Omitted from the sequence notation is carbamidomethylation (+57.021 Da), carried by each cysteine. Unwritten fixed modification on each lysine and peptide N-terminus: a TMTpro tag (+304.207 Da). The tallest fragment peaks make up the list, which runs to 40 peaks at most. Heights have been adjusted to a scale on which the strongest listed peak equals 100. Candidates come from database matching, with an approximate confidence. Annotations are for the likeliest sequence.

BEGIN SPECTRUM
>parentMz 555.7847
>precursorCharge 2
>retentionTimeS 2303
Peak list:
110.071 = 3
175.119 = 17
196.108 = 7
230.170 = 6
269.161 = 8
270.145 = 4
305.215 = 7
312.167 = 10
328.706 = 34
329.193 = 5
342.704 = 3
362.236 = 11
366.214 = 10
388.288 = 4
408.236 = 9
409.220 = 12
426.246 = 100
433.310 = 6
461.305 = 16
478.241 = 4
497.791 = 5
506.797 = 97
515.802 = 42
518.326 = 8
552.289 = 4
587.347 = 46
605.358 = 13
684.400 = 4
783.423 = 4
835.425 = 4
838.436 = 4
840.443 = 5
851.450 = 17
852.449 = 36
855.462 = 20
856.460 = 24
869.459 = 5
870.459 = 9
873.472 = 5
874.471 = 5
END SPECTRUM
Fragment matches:
y4+	426.246
precursor-H3PO4++	506.797
b4-H3PO4+	587.347
y1+	175.119
b2+	461.305
y4-NH3+	409.220
b1+	362.236
y3-NH3+	312.167
y4-H2O+	408.236
b3+	518.326
cleaved tag	305.215
a2+	433.310
y3+	329.193
b5-H3PO4+	684.400
y6-H3PO4+	552.289
Ranked matches:
1) GVGS[+79.9663]PPGR	0.99
Chemical formula: C38[13C]7H77N12[15N]2O16P
Mass error: -0.6 ppm
Explained intensity: 55%
Bonds covered: 6 of 7
Stretches of unproven order: P6-G7

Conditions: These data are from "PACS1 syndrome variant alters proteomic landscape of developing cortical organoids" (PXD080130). Sample source (organism): Homo sapiens. Experimental condition: material: cortical organoids. Digestion of the proteins employed trypsin. Spectra were recorded on Orbitrap Fusion Lumos using HCD fragmentation.